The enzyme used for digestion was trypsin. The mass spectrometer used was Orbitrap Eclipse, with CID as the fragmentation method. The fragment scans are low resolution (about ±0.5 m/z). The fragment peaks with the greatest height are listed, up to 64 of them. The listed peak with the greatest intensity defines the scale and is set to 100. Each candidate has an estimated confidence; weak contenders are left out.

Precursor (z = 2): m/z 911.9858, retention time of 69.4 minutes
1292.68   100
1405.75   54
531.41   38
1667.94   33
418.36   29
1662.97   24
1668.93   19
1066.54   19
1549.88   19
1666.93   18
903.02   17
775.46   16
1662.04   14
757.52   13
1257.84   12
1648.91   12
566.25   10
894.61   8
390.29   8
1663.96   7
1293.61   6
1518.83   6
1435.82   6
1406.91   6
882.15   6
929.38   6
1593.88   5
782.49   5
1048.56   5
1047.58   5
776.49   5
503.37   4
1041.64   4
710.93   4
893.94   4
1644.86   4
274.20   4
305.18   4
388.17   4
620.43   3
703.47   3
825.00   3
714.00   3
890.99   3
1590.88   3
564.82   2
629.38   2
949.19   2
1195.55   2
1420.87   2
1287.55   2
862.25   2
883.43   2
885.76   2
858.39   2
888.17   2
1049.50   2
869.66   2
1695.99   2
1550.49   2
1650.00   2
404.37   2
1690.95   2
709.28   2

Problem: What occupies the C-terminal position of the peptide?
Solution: It is arginine (R).

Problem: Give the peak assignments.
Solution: 274.20 = y2+ +VR, 566.25 = y4+ +YE, 782.49 = y6+ +SE, 929.38 = y7+ +F, 1066.54 = y8+ +H, 1195.55 = y9+ +E, 1292.68 = y10+ +P, 1405.75 = y11+ +L, 703.47 = y11++, 418.36 = b1+ +(tmtpro)-L, 531.41 = b2+ +L, 757.52 = b4+ +PE, 894.61 = b5+ +H, 1041.64 = b6+ +F, 1257.84 = b8+ +SE, 629.38 = b8++, 1420.87 = b9+ +Y, 710.93 = b9++, 1549.88 = b10+ +E, 775.46 = b10++, 1648.91 = b11+ +V, 825.00 = b11++, 1048.56 = y8-H2O+, 390.29 = a1+, 503.37 = a2+, 903.02 = parent-H2O++, 1293.61 = y10+ iso1, 1406.91 = y11+ iso1, 1650.00 = b11+ iso1

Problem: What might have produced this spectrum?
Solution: (tmtpro)-LLPEHFSEYEVR
Probability correct: 99%

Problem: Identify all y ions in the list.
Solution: y2, y4, y6, y7, y8, y9, y10 and y11.